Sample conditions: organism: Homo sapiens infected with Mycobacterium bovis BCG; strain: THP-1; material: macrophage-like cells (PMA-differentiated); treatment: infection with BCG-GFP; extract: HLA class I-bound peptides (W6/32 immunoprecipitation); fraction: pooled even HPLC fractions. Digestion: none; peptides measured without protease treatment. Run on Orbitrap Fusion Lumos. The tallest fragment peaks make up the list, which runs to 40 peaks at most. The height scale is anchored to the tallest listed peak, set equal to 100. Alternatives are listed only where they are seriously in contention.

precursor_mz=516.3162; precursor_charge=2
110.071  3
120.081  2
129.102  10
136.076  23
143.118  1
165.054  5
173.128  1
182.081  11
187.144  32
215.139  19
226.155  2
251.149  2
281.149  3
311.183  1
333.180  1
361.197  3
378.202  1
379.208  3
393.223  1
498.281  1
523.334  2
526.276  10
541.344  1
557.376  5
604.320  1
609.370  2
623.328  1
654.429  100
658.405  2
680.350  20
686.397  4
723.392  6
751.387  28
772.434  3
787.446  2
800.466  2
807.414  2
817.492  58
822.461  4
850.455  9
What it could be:
1. TLYPGRVIL 0.99
Modified residues: none
Elemental formula: C49H82N12O12
Calculated monoisotopic mass: 1030.6175 Da
Explained intensity: 63%
Bonds covered: 4 of 8
Order not shown by the fragments: T1-L2, G5-V7
Assignments: 557.376 (y5) | 654.429 (y6 +P) | 817.492 (y7 +Y) | 215.139 (b2 +TL) | 378.202 (b3 +Y) | 787.446 (b7) | 800.466 (y7-NH3) | 187.144 (a2) | 311.183 (PGR internal) | 523.334 (PGRVI internal) | 136.076 (immonium Y)